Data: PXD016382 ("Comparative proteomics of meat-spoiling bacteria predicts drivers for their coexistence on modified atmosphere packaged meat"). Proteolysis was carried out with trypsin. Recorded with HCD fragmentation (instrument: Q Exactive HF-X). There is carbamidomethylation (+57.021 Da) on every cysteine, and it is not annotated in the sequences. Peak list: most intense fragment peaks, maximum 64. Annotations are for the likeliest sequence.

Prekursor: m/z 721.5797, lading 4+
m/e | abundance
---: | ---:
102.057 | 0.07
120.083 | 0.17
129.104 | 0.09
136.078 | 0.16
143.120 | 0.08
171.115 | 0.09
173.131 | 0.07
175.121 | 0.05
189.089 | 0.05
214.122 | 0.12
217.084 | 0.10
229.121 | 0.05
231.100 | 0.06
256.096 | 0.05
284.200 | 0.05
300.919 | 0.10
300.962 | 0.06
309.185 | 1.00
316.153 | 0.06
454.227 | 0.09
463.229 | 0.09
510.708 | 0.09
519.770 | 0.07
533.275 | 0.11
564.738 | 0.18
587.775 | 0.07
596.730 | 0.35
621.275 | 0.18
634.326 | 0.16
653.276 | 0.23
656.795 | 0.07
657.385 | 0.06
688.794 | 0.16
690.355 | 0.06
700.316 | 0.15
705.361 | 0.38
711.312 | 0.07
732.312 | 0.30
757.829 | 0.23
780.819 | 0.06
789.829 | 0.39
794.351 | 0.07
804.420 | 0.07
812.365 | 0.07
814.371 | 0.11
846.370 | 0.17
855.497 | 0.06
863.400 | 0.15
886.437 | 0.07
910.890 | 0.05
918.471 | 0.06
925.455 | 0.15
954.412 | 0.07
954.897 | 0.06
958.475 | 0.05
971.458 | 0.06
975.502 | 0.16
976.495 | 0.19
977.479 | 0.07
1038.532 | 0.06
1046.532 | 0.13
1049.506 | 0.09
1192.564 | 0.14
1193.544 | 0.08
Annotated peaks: y1 175.121, y9^2 510.708, y11^2 596.730, y12^2 653.276, y13^2 688.794, y14^2 732.312, y15^2 789.829, y16^2 846.370, y17^2 910.890, y18^2 954.412, b2 214.122, b7 863.400, b8 976.495, b10 1192.564, y11-64^2 564.738, y12-64^2 621.275, y13-64^2 656.795, y14-64^2 700.316, y15-64^2 757.829, y15-18^2 780.819, y16-64^2 814.371, b8-18 958.475, b10-18^2 587.775, int LDS 316.153, imm(E) 102.057, imm(Y) 136.078
Match: VNENKDYLSELDSAIGDGDHGM[+15.9949]NM[+15.9949]AR 99%
PTMs: oxidation on M22 and oxidation on M24
Theoretical neutral mass: 2882.2447 Da
Explained intensity: 47%
Bonds covered: 12 of 25
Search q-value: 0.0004
From protein: phosphoenolpyruvate--glycerone phosphotransferase (dhaL, A0AAW9K7H3)
Measured neutral mass: 2882.290 Da